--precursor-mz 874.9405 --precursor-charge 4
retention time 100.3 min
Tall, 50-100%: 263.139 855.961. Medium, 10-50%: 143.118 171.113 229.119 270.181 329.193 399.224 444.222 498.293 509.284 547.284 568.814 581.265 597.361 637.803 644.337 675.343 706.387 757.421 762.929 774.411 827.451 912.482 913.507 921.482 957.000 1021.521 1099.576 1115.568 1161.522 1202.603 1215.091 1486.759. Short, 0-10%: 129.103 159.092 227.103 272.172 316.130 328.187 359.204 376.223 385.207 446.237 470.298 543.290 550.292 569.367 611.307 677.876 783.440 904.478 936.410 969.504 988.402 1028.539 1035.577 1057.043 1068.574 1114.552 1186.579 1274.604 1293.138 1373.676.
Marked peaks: 272.172 (y2 +PR); 359.204 (y3 +S); 446.237 (y4 +S); 547.284 (y5 +T); 675.343 (y6 +Q); 774.411 (y7 +V); 1099.576 (y10 +PEV); 550.292 (y10(2+)); 677.876 (y12(2+) +RV); 706.387 (y13(2+) +G); 762.929 (y14(2+) +I); 827.451 (y15(2+) +E); 855.961 (y16(2+) +G); 921.482 (y17(2+) +M); 957.000 (y18(2+) +A); 1021.521 (y19(2+) +E); 1057.043 (y20(2+) +A); 1114.552 (y21(2+) +D); 1186.579 (y23(2+) +GS); 1215.091 (y24(2+) +G); 1293.138 (y26(2+) +GV); 171.113 (b2 +GI); 270.181 (b3 +V); 399.224 (b4 +E); 498.293 (b5 +V); 597.361 (b6 +V); 783.440 (b7 +W); 912.482 (b8 +E); 969.504 (b9 +G); 1068.574 (b10 +V); 143.118 (a2); 470.298 (a5); 569.367 (a6); 227.103 (int(PE)); 229.119 (int(VE)); 316.130 (int(WE)); 328.187 (int(VEV)); 159.092 (immonium W)
Likeliest peptide: GIVEVVWEGVGGSDAEAMGEIGRVPEVVQTSSPR
Chance of being right: 99%
Mods: none | Mass error: +0.7 ppm | Share of listed intensity explained: 62% | From protein: Paralemmin-3 (PALM3, A6NDB9) | Neutral mass: 3495.733 Da | Order not fixed by the main ion series: G1-I2, G12-S13, R23-V24, P25-V27, P33-R34

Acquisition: Species of origin: Homo sapiens. Experimental condition: material: kidney tissue; method: LC-MS/MS, Q Exactive HF. The peptides come from proteins digested with trypsin. MS/MS fragmentation: HCD.